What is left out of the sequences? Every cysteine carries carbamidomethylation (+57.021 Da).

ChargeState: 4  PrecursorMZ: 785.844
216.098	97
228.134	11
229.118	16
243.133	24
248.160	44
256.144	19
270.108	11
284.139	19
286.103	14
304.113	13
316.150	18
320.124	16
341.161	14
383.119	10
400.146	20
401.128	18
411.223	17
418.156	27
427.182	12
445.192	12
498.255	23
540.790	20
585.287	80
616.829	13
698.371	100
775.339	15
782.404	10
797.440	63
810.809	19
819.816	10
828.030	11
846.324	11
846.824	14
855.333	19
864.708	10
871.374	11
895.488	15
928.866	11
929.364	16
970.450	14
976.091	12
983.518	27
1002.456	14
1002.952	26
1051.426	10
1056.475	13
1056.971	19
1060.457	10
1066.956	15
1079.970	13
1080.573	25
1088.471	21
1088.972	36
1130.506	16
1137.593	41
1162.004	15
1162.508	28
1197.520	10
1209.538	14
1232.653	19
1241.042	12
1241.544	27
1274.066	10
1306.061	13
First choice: NTSDIESAFGDGAYATAFM(+15.99)GPWVISSYTK with a calcium ion in place of two protons (+37.947 Da) (unlocalised)
Conf.: highly likely, 90%
Protein's organism: Acetivibrio thermocellus
Neutral mass: 3139.347 Da
What each peak is: 216.10 (b2), 229.12 (internal DI), 243.13 (internal IE), 248.16 (y2), 284.14 (y5-H2O^2+), 286.10 (b3-NH3), 304.11 (internal TSD), 316.15 (internal SDI), 341.16 (internal GPW), 400.15 (b4-H2O), 401.13 (b4-NH3), 411.22 (y3), 418.16 (b4), 445.19 (internal SDIE), 498.26 (y4), 540.79 (y9^2+), 585.29 (y5), 698.37 (y6), 797.44 (y7), 983.52 (y8), 1056.48 (y20-CH4SO^2+), 1056.97 (y20-CH4SO^2+ isotope), 1080.57 (y9), 1088.47 (y20^2+), 1088.97 (y20^2+ isotope), 1137.59 (y10), 1162.00 (y21^2+), 1162.51 (y21^2+ isotope), 1197.52 (y22^2+), 1241.04 (y23^2+), 1241.54 (y23^2+ isotope)

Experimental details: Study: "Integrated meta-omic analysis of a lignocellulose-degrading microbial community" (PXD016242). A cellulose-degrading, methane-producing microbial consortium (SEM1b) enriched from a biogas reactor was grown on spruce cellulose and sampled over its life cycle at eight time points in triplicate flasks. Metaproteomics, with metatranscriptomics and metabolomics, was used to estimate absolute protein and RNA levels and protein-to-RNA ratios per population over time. The sample: organism: SEM1b microbial consortium (Ruminiclostridium thermocellum, Coprothermobacter proteolyticus, Methanothermobacter thermautotrophicus and others); material: cells from culture; medium: spruce cellulose medium; time: 18 h. Proteolysis: trypsin. Run on Q Exactive, fragmented with HCD.